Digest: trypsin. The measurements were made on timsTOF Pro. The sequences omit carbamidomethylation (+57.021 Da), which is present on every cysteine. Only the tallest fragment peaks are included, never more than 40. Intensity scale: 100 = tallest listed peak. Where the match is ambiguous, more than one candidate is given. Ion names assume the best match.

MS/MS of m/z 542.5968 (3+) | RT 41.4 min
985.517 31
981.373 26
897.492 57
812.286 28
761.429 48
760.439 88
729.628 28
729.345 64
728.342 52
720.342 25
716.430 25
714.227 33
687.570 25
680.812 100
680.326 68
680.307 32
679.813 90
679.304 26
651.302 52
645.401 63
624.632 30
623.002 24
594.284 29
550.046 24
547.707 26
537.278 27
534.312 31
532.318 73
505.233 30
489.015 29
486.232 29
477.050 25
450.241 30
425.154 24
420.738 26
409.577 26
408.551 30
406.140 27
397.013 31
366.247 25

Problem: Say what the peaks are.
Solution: 532.318 [y4], 645.401 [y5 +L], 760.439 [y6 +D], 897.492 [y7 +H], 651.302 [y11 2+], 679.813 [y12 2+ +G], 728.342 [y13 2+ +P], 981.373 [b10]

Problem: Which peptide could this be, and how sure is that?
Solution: LGPGDDSSHDLMLLR
Conf.: 99%

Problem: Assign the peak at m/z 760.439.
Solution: m/z 760.439 is labelled y6, which refers to the last 6 residues (DLMLLR), charge 1+.

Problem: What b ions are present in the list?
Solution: b10.

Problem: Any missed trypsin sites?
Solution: Count: 0.

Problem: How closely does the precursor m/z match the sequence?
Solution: The calculated value is m/z 542.6032, and the resulting error is -11.9 ppm.